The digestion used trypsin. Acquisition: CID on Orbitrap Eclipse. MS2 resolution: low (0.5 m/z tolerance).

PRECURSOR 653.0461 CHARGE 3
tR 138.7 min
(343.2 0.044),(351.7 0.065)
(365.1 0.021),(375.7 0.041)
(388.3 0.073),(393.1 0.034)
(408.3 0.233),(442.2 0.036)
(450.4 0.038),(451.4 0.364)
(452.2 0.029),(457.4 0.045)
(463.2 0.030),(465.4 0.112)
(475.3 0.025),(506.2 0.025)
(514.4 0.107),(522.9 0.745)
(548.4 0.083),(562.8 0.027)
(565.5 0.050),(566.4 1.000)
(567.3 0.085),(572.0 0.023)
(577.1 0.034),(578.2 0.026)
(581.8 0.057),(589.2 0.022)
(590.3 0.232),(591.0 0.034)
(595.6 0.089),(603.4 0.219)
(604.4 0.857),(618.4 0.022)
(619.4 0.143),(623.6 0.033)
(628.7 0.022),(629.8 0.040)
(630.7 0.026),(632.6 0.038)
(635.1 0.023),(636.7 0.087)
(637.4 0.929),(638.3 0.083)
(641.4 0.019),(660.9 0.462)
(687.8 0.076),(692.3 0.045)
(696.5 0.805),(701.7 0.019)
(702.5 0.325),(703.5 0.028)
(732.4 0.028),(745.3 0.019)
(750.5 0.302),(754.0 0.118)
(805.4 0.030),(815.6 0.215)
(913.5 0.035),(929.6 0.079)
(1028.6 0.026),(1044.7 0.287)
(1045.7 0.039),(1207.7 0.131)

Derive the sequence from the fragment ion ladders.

The precursor appears at m/z 653.0461 with charge 3+; its neutral mass is 1956.116 Da.

Reading from the C-terminal end, the y series starts at water plus a proton (19.018):
y1 451.4: +432.4 = K(+304.21)
y2 566.4: +115.0 = D
y3 637.4: +71.0 = A
y4 750.5: +113.1 = L/I
y6 1028.6: +278.1 = perhaps D + Y, or F + M, or M + M(+15.99) (order unknown)
Intact peptide (MH+) less the final y ion: 928.5 = a gap that this step does not resolve

Stepping through the b ions from the N-terminus, beginning from a proton (1.007):
b2 475.3: +474.3 = perhaps A + V, or G + L/I, after taking off the terminal +304.21 (order unknown)
b3 603.4: +128.1 = Q
b4 702.5: +99.1 = V
b5 815.6: +113.1 = L/I
b6 929.6: +114.0 = N
b7 1044.7: +115.1 = D
b8 1207.7: +163.0 = Y

Together the steps give <gap 474.3>QVLNDYLADK[TMTpro], with each open stretch written as its mass. L = Leu or Ile.

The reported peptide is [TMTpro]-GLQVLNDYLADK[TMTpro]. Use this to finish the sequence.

The gap of 474.3 is [TMTpro]-GL, calculated 474.313.
Total: 1956.118 Da calculated, 1956.116 Da from the precursor.

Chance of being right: 0.99
Annotated peaks: y1 (451.4) | y2 (566.4) | y3 (637.4) | y4 (750.5) | y6 (1028.6) | y7++ (572.0) | b2 (475.3) | b3 (603.4) | b4 (702.5) | b5 (815.6) | b5++ (408.3) | b6 (929.6) | b6++ (465.4) | b7 (1044.7) | b7++ (522.9) | b8 (1207.7) | b8++ (604.4) | b9++ (660.9) | b10++ (696.5) | b11++ (754.0) | y2-H2O (548.4) | b8-H2O++ (595.6) | y3-H2O or y8-H2O++ (619.4) | y1 M+1 (452.2) | y2 M+1 (567.3) | y3 M+1 (638.3) | b4 M+1 (703.5) | b7 M+1 (1045.7)